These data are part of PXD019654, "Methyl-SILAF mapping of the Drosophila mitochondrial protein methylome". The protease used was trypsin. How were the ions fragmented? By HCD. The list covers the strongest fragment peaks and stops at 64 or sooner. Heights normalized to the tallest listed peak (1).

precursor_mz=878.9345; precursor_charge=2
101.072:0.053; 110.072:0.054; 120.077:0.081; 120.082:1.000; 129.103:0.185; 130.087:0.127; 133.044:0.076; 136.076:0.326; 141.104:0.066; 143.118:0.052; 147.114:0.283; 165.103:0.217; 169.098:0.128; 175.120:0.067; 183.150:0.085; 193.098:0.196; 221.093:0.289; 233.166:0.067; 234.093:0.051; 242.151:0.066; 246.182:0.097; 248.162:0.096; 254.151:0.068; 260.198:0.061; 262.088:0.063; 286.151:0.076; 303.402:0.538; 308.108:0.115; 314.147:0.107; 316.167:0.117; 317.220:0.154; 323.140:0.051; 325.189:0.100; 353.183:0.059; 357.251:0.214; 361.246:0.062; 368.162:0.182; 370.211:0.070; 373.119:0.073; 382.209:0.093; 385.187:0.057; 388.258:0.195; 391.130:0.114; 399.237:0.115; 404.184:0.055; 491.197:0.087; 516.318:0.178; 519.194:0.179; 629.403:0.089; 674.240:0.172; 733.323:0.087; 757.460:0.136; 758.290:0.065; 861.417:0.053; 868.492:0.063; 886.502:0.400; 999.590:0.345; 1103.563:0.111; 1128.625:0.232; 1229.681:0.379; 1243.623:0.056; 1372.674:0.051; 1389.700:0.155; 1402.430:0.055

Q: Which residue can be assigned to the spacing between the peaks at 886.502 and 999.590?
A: The gap amounts to 113.088; the matching residue is leucine or isoleucine (L/I) at residue mass 113.084.

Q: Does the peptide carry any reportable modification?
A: Yes, carbamidomethylation on C4.

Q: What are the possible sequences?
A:
#1 GYFC[Carbamidomethyl]TEIEQLQAAVK | confident

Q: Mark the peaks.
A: 147.114 = y1, 246.182 = y2, 317.220 = y3, 388.258 = y4, 516.318 = y5, 629.403 = y6, 757.460 = y7, 886.502 = y8, 999.590 = y9, 1128.625 = y10, 1229.681 = y11, 1389.700 = y12, 221.093 = b2, 368.162 = b3, 758.290 = b6, 129.103 = y1-H2O, 130.087 = y1-NH3, 868.492 = y8-H2O, 1372.674 = y12-NH3, 193.098 = a2, 234.093 = internal C[Carbamidomethyl]T-CO, 242.151 = internal QL, 262.088 = internal C[Carbamidomethyl]T, 308.108 = internal FC[Carbamidomethyl], 370.211 = internal QLQ, 373.119 = internal C[Carbamidomethyl]TE-H2O, 391.130 = internal C[Carbamidomethyl]TE, 101.072 = imm Q, 120.082 = imm F, 133.044 = imm C(cam), 136.076 = imm Y

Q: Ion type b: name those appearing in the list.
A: b2, b3 and b6.

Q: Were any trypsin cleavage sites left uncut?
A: It has none.